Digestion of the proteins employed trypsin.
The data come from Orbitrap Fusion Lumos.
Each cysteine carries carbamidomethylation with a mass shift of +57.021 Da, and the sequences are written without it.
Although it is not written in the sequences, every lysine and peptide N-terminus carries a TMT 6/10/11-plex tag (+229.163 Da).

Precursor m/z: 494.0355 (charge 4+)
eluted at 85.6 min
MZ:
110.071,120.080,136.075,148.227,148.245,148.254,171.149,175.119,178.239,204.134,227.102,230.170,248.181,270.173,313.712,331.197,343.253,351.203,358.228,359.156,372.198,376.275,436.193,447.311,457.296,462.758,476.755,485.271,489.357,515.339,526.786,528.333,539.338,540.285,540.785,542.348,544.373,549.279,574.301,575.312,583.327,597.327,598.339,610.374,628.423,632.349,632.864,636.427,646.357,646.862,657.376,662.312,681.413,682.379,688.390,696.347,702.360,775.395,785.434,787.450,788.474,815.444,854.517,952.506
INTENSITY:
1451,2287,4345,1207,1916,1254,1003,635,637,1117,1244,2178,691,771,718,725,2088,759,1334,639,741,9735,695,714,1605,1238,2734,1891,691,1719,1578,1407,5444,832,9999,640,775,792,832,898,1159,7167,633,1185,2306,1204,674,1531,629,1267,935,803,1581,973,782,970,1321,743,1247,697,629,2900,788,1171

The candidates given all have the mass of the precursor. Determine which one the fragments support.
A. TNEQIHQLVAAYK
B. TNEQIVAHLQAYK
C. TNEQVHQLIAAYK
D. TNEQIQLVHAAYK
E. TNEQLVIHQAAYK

Option A, TNEQIHQLVAAYK. Number of matched b and y ions: 14 for A, 8 for B, 9 for C, 10 for D and 10 for E.

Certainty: high
Ions assigned: 376.275 y1 | 539.338 y2 | 270.173 y2++ | 610.374 y3 | 681.413 y4 | 574.301 b3 | 702.360 b4 | 815.444 b5 | 952.506 b6 | 476.755 b6++ | 540.785 b7++ | 597.327 b8++ | 646.862 b9++ | 682.379 b10++ | 787.450 a5 | 110.071 Imm-H | 136.075 Imm-Y | 230.170 cleaved tag